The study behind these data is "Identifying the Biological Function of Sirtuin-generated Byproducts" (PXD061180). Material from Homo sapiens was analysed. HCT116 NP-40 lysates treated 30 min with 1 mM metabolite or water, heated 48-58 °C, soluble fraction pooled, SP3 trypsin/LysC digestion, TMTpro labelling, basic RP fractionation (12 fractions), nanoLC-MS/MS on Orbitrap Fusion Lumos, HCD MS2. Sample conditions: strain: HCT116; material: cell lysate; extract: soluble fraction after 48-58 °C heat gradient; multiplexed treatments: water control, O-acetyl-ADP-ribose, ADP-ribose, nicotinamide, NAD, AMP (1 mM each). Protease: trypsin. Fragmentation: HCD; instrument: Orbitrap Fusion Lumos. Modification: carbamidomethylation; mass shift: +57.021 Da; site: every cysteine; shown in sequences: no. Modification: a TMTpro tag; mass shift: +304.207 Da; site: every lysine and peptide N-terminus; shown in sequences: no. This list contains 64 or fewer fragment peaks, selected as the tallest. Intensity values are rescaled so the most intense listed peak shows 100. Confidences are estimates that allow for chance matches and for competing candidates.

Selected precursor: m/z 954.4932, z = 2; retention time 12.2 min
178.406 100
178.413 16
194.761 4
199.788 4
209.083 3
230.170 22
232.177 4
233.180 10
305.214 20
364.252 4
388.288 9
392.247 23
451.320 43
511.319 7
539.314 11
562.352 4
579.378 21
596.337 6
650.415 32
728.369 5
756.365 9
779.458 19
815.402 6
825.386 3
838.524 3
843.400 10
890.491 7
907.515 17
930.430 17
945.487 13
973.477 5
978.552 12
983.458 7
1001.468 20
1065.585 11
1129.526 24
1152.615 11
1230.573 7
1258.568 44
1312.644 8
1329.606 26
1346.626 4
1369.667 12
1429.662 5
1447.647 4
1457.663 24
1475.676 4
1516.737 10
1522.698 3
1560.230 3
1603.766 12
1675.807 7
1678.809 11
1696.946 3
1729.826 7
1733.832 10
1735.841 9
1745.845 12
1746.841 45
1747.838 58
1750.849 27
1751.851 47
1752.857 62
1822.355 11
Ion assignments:
  451.32 y(1) +K
  579.38 y(2) +Q
  650.42 y(3) +A
  779.46 y(4) +E
  907.52 y(5) +Q
  978.55 y(6) +A
  1065.59 y(7) +S
  1152.62 y(8) +S
  1312.64 y(9) +C
  1369.67 y(10) +G
  1516.74 y(11) +F
  392.25 b(1) +S
  539.31 b(2) +F
  596.34 b(3) +G
  756.37 b(4) +C
  843.40 b(5) +S
  930.43 b(6) +S
  1001.47 b(7) +A
  1129.53 b(8) +Q
  1258.57 b(9) +E
  1329.61 b(10) +A
  1457.66 b(11) +Q
  562.35 y(2)-NH3
  890.49 y(5)-NH3
  825.39 b(5)-H2O
  983.46 b(7)-H2O
  364.25 a(1)
  511.32 a(2)
  728.37 a(4)
  815.40 a(5)
  973.48 a(7)
  1230.57 a(9)
  1429.66 a(11)
  945.49 prec-H2O++
  305.21 intact tag
Candidates, best first:
1. SFGCSSAQEAQK - 0.99
Mods: only the fixed ones | Formula: C68[13C]14H132N18[15N]4O27S | Monoisotopic mass: 1906.9704 Da | Precursor mass error: +0.8 ppm | Explained intensity: 49% | Bond coverage: 11 of 11 | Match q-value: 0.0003 | From protein: Lysine-specific demethylase 3B (KDM3B, Q7LBC6) | Position in protein: 506-517 | Neutral mass: 1906.972 Da | Peptide ends: one end was not made by the enzyme | Order taken from the database: none